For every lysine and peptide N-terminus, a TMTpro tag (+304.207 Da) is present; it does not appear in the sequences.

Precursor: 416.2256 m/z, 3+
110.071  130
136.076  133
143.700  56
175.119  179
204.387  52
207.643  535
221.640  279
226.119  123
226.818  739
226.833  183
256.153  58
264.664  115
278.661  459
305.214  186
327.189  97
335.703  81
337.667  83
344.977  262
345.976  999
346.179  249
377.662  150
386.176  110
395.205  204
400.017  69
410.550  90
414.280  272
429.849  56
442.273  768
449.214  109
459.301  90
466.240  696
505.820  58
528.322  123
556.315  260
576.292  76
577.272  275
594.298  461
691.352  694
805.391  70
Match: HNPQAGYR, probability 99%
Monoisotopic mass: 1245.6539 Da; Error: +0.9 ppm; Intensity explained: 62%; Bond coverage: 6 of 7; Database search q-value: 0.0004; Residues the ladder does not order: G6-Y7
Matched peaks:
110.071  130 imm. H
136.076  133 imm. Y
143.700  56 unknown
175.119  179 y1
204.387  52 unknown
207.643  535 unknown
221.640  279 b1++
226.119  123 internal PQ
226.818  739 unknown
226.833  183 unknown
256.153  58 unknown
264.664  115 unknown
278.661  459 b2++
305.214  186 tag ion
327.189  97 b3++
335.703  81 unknown
337.667  83 y6-NH3++
344.977  262 unknown
345.976  999 unknown
346.179  249 y6++
377.662  150 unknown
386.176  110 unknown
395.205  204 y3
400.017  69 unknown
410.550  90 parent-NH3+++
414.280  272 a1
429.849  56 unknown
442.273  768 b1
449.214  109 y4-NH3
459.301  90 unknown
466.240  696 y4
505.820  58 unknown
528.322  123 a2
556.315  260 b2
576.292  76 unknown
577.272  275 y5-NH3
594.298  461 y5
691.352  694 y6
805.391  70 y7

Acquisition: The digestion used trypsin. Instrument of acquisition: Orbitrap Fusion Lumos.